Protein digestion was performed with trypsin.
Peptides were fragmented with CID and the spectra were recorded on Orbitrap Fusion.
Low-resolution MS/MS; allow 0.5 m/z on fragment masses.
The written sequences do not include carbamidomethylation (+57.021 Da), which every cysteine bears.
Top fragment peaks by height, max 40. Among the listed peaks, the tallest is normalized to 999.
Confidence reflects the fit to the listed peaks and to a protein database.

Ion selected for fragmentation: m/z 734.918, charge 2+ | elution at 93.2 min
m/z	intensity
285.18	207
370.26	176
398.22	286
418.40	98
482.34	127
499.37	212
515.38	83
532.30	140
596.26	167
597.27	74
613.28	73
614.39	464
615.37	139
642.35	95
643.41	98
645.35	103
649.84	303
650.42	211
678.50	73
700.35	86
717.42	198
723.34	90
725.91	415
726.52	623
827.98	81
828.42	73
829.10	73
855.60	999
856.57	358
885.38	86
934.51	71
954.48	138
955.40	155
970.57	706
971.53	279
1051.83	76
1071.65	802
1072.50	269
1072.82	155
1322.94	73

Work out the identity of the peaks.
{"418.40": "y4", "532.30": "y5", "645.35": "y6", "855.60": "y8", "970.57": "y9", "1071.65": "y10", "649.84": "y12 2+", "285.18": "b3", "398.22": "b4", "499.37": "b5", "614.39": "b6", "1322.94": "b13", "515.38": "y5-NH3", "482.34": "b5-NH3", "596.26": "b6-H2O", "370.26": "a4", "725.91": "precursor-H2O 2+", "615.37": "b6 isotope", "856.57": "y8 isotope", "971.53": "y9 isotope", "1072.50": "y10 isotope"}

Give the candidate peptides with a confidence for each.
AVNLTDPILNSALK
ID confidence: 99%

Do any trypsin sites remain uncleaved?
Count: 0.

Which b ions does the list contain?
b3, b4, b5, b6 and b13.

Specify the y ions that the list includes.
y4, y5, y6, y8, y9, y10 and y12.